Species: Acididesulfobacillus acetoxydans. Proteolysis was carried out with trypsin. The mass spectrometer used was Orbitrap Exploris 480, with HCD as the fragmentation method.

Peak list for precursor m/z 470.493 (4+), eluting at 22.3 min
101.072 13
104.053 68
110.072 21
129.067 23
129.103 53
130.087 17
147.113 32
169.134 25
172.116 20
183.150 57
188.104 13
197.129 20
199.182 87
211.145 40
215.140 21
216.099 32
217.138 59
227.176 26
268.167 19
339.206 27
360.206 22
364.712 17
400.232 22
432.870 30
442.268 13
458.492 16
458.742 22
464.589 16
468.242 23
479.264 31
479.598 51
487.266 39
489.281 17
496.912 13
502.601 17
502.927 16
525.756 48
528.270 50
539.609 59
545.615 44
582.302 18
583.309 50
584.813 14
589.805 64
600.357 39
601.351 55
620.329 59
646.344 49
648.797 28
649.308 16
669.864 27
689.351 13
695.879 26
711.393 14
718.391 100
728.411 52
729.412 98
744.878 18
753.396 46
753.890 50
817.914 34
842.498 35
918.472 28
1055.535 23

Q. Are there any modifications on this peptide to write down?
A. No modifications to list.

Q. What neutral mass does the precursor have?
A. A neutral mass of 1877.943 Da follows from (m/z − 1.00728) × 4.

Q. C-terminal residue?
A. Lysine [K].

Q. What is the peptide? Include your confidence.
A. MIEDVLKDSEERMRK 99%

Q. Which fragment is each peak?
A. {"immonium M": 104.05, "y1-H2O": 129.10, "y1-NH3": 130.09, "y1": 147.11, "a2": 217.14, "y5²⁺": 360.21, "y7²⁺": 468.24, "y12³⁺": 502.60, "y8²⁺": 525.76, "y13³⁺": 545.62, "y14³⁺": 583.31, "y9²⁺": 589.81, "y10²⁺": 646.34, "y11²⁺": 695.88, "y12-NH3²⁺": 744.88, "y12²⁺": 753.40, "y13²⁺": 817.91}
Probable second peptide in the scan: LLTNPVALHGDEKGWVK [z=4] - b2 227.18, b4 442.27, y4 489.28, y8 918.47, y9 1055.54